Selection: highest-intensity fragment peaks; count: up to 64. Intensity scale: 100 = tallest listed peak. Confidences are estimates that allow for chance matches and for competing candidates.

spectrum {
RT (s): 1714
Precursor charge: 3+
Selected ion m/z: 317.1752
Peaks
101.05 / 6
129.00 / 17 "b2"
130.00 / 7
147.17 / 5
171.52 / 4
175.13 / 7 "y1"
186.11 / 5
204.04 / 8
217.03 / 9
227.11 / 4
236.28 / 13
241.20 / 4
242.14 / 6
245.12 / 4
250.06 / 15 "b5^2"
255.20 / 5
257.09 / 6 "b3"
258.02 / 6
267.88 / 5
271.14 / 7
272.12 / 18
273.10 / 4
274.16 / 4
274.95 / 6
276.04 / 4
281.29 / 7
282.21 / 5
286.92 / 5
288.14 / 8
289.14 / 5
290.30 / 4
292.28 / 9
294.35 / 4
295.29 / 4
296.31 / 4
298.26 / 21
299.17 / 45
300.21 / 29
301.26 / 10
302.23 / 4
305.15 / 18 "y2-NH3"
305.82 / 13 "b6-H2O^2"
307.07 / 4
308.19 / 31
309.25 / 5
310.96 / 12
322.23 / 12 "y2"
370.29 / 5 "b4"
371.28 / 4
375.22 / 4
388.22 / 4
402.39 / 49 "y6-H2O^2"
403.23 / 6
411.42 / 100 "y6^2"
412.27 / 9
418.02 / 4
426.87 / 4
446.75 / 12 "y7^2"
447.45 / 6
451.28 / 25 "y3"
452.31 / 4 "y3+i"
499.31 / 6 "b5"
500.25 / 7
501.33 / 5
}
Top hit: GAKLEEFR
Conf.: 99%
Alternatives: nothing close
Molecular formula: C42H68N12O13
Monoisotopic mass: 948.5029 Da
Mass error: +0.9 ppm
Backbone bonds with an ion: 7 of 7
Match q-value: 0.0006

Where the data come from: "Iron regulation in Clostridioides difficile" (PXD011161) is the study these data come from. The sample comes from Clostridioides difficile 050-P50-2011. The sample: material: cells (cytoplasmic proteome); genotype: wild type; treatment: low iron; dose: 0.2 µM iron; time: exponential growth phase; medium: Clostridium difficile minimal medium (CDMM). The proteins were cleaved with trypsin. Fragmentation was carried out by CID, with LTQ Orbitrap Elite as the instrument. Fragments were measured at unit resolution, so match them within 0.5 m/z.